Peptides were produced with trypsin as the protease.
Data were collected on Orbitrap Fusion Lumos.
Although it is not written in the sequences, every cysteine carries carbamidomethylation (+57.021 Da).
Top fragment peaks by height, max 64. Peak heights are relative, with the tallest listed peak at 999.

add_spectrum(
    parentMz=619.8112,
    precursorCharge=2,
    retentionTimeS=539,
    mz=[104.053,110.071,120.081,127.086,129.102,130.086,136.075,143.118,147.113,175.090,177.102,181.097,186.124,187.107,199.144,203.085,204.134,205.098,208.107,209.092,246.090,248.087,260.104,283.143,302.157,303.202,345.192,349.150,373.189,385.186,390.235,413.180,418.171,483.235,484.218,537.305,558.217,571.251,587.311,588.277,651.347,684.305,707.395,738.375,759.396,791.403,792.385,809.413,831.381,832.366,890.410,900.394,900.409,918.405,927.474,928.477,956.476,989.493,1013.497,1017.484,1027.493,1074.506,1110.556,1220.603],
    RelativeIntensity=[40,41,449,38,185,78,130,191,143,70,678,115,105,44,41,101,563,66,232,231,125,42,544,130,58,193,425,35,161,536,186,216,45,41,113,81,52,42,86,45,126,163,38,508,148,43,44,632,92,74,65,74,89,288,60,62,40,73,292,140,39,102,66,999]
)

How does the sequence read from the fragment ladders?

A neutral mass of 1237.608 Da follows from the precursor at m/z 619.8112 with charge 2+.

We read the y series from the C-terminus, starting from water plus a proton (19.018):
y1 147.113: +128.095 = K
y2 204.134: +57.021 = G
y3 303.202: +99.068 = V
y4 390.235: +87.033 = S
y5 537.305: +147.070 = F
y6 651.347: +114.042 = N
y7 738.375: +87.028 = S
y8 809.413: +71.038 = A
y9 956.476: +147.063 = F
y10 1013.497: +57.021 = G
y11 1110.556: +97.059 = P
What remains between the final y ion and the whole peptide (MH+)? 128.06 = Q

Series: b; read from: N-terminus; start: a proton (1.007):
b? 283.143: +282.136 = an unassigned stretch
b? 588.277: +305.134 = an unassigned stretch

The assignment is QPGFASNFSVGK, and calculation gives its mass as 1237.609 Da.

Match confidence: near certain
Identified fragments:
120.081 Imm-F
129.102 y1-H2O
130.086 y1-NH3
147.113 y1
177.102 internal-GF-CO
186.124 y2-H2O
187.107 y2-NH3
204.134 y2
205.098 internal-GF
208.107 b2-H2O
209.092 b2-NH3
283.143 b3
303.202 y3
349.150 internal-SNF
373.189 internal-PGFA
390.235 y4
413.180 b4-NH3
483.235 b5-H2O
484.218 b5-NH3
537.305 y5
571.251 b6-NH3
588.277 b6
651.347 y6
684.305 b7-H2O
738.375 y7
791.403 y8-H2O
792.385 y8-NH3
809.413 y8
831.381 b8-H2O
832.366 b8-NH3
918.405 b9-H2O
956.476 y9
1013.497 y10
1017.484 b10-H2O
1074.506 b11-H2O
1110.556 y11